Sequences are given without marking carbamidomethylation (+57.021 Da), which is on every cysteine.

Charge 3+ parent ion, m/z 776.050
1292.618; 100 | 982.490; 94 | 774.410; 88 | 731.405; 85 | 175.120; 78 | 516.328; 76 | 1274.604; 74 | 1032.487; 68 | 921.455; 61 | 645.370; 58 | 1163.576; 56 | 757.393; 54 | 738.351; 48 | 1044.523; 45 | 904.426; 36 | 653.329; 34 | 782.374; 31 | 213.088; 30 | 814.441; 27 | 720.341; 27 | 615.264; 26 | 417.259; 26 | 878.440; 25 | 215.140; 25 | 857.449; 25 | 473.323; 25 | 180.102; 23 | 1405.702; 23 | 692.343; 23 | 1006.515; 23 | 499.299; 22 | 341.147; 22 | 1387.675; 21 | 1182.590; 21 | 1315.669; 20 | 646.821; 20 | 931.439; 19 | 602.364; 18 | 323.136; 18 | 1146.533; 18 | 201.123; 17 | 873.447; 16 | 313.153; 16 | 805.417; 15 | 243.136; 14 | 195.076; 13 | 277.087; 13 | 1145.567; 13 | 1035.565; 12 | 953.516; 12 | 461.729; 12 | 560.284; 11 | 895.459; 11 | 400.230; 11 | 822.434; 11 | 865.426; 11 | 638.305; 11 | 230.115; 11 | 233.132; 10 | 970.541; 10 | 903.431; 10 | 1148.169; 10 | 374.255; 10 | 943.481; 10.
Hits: {"ETQELHPNTLELM[Oxidation]EEVAK[Carbamyl]R": "highly likely, 90%"}
Mods: oxidation on M13 and carbamylation on K18
Calculated monoisotopic mass: 2325.1271 Da
Cleavages seen: 9 of 18
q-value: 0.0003
From protein: Isoleucine--tRNA ligase (ileS, A0A7H8U9I7)
Measured neutral mass: 2325.128 Da
Fragment matches:
* 175.120 = y1
* 417.259 = y3
* 516.328 = y4
* 645.370 = y5
* 774.410 = y6
* 921.455 = y7
* 738.351 = b6
* 1163.576 = b10
* 1292.618 = b11
* 1405.702 = b12
* 400.230 = y3-NH3
* 499.299 = y4-NH3
* 757.393 = y6-NH3
* 857.449 = y7-CH4SO
* 904.426 = y7-NH3
* 970.541 = y8-CH4SO
* 213.088 = b2-H2O
* 341.147 = b3-H2O
* 720.341 = b6-H2O
* 931.439 = b8-H2O
* 1032.487 = b9-H2O
* 1145.567 = b10-H2O
* 1274.604 = b11-H2O
* 638.305 = b11-NH3^2
* 215.140 = internal-TL
* 230.115 = internal-TQ
* 243.136 = internal-EL
* 277.087 = internal-M[Oxidation]E
* 313.153 = internal-PNT

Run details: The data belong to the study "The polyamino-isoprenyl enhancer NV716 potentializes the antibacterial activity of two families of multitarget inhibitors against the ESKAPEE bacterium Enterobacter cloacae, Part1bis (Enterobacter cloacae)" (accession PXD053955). organism=Enterobacter cloacae. Experimental condition: strain: ATCC 23355; material: cell lysate; extract: streptavidin enrichment of click-labelled proteins. Protein cleavage by trypsin. Analysis was carried out on Q Exactive Plus. Fragment peaks have been charge-reduced to 1+ wherever their charge could be determined.